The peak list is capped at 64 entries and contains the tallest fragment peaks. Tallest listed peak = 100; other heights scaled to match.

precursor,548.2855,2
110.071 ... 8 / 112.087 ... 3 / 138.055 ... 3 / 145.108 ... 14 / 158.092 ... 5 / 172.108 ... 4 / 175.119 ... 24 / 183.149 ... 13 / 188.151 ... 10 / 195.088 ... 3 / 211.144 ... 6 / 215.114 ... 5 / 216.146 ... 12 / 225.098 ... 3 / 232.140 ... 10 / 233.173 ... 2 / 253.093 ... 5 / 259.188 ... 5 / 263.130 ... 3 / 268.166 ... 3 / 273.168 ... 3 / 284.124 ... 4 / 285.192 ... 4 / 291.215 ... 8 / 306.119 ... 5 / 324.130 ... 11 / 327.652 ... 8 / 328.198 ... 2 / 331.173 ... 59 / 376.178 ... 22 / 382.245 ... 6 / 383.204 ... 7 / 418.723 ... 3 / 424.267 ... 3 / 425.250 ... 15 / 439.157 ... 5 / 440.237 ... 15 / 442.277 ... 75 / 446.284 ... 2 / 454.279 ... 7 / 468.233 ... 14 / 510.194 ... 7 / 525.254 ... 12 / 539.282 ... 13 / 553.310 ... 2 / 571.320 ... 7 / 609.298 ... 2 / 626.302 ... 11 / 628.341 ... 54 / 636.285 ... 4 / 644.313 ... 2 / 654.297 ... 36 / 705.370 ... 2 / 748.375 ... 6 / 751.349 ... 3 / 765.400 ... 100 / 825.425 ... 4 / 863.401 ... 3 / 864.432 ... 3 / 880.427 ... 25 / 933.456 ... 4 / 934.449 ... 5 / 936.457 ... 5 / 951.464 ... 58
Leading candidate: [iTRAQ4plex]-ADHGEPIGR
Posterior probability: 0.99
Modified residues: an iTRAQ 4-plex tag on the N-terminus
Calculated mass: 1094.5591 Da
Precursor error: -2.4 ppm
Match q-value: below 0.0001
Source protein: Heat shock protein HSP 90-beta (Hsp90ab1, P11499)
Protein positions: 169-177
Species: Mus musculus
Labelled peaks: 765.40 -> y7; 442.28 -> y4; 331.17 -> b2; 628.34 -> y6; 654.30 -> b5; 880.43 -> y8; 175.12 -> y1; 376.18 -> b6 2+; 425.25 -> y4-NH3; 440.24 -> a3; 145.11 -> tag ion; 468.23 -> b3; 183.15 -> int(PI-CO); 539.28 -> p-H2O 2+; 525.25 -> b4; 216.15 -> b1; 324.13 -> int(HGE); 626.30 -> a5; 188.15 -> a1; 232.14 -> y2; 110.07 -> imm H; 327.65 -> b5 2+; 571.32 -> y5; 383.20 -> y7 2+; 211.14 -> int(PI); 748.38 -> y7-NH3; 158.09 -> y1-NH3; 215.11 -> y2-NH3; 253.09 -> int(DH); 306.12 -> int(HGE-H2O); 439.16 -> int(DHGE); 284.12 -> int(GEP); 636.29 -> b5-H2O; 195.09 -> int(HG); 424.27 -> y4-H2O; 863.40 -> y8-NH3; 864.43 -> b7; 751.35 -> b6; 112.09 -> imm R-NH3; 225.10 -> int(DH-CO); 263.13 -> b4 2+; 268.17 -> int(PIG); 328.20 -> y3-NH3; 553.31 -> y5-H2O

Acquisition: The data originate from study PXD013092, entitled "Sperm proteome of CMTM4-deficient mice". The sample comes from Mus musculus. Recorded for this sample: material: sperm; itraq mix: Cmtm4 knockout and wild type. The digesting enzyme was trypsin. Instrument: Q Exactive.